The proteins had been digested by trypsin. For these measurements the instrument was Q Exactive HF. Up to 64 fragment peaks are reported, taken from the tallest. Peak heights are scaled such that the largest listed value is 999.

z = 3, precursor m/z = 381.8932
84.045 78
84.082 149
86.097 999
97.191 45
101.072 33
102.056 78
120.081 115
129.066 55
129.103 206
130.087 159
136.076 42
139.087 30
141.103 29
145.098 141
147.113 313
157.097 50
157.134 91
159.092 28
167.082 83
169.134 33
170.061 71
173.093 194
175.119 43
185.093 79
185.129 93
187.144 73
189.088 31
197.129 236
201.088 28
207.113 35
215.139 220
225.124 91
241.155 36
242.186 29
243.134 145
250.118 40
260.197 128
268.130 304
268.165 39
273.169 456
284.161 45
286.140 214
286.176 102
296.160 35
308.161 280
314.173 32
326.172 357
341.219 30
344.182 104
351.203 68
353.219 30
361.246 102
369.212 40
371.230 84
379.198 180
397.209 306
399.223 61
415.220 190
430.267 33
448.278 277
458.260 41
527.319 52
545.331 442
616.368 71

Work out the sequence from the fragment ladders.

A neutral mass of 1142.658 Da follows from the precursor at m/z 381.8932 with charge 3+.

The y ions, taken from the C-terminus, build up from water plus a proton (19.018):
y1 147.113: +128.095 = K
y2 260.197: +113.084 = L/I
y3 361.246: +101.049 = T
y4 448.278: +87.032 = S
y5 545.331: +97.053 = P
y6 616.368: +71.037 = A
Step from the last y ion to MH+: 527.30 = an unassigned stretch

b series read N-terminus first; origin at a proton (1.007):
b2 243.134: +242.127 = a gap (could be E + L/I, or K + N, in either order)
b3 344.182: +101.048 = T
b4 415.220: +71.038 = A

Given the precursor mass, the b ion at 415.220 and the y ion at 616.368 break bonds that are 113.08 apart: L/I

That gives (242.127 Da)TALAPSTLK; these steps do not settle the rest. I and L are not distinguished.

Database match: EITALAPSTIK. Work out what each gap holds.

The gap of 242.127 is EI, calculated 242.127.
The whole peptide comes to 1142.655 Da, against 1142.658 measured.

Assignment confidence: 99%
Identified fragments:
| m/z | ion |
|---|---|
| 147.113 | y1 |
| 260.197 | y2 |
| 361.246 | y3 |
| 448.278 | y4 |
| 545.331 | y5 |
| 273.169 | y5^2 |
| 616.368 | y6 |
| 243.134 | b2 |
| 344.182 | b3 |
| 415.220 | b4 |
| 129.103 | y1-H2O |
| 130.087 | y1-NH3 |
| 242.186 | y2-H2O |
| 430.267 | y4-H2O |
| 527.319 | y5-H2O |
| 225.124 | b2-H2O |
| 326.172 | b3-H2O |
| 397.209 | b4-H2O |
| 102.056 | a1 |
| 215.139 | a2 |
| 145.098 | int TA-CO |
| 157.097 | int PS-CO |
| 157.134 | int AL-CO |
| 167.082 | int PS-H2O |
| 173.093 | int TA |
| 185.093 | int PS |
| 185.129 | int AL |
| 189.088 | int ST |
| 268.130 | int PST-H2O |
| 268.165 | int ITA-H2O |
| 286.140 | int PST |
| 286.176 | int ITA |
| 353.219 | int ALAP |
| 369.212 | int LAPS |
| 399.223 | int PSTI |
| 84.045 | imm(E-H2O) |
| 84.082 | imm(K-NH3) |
| 86.097 | imm(L/I) |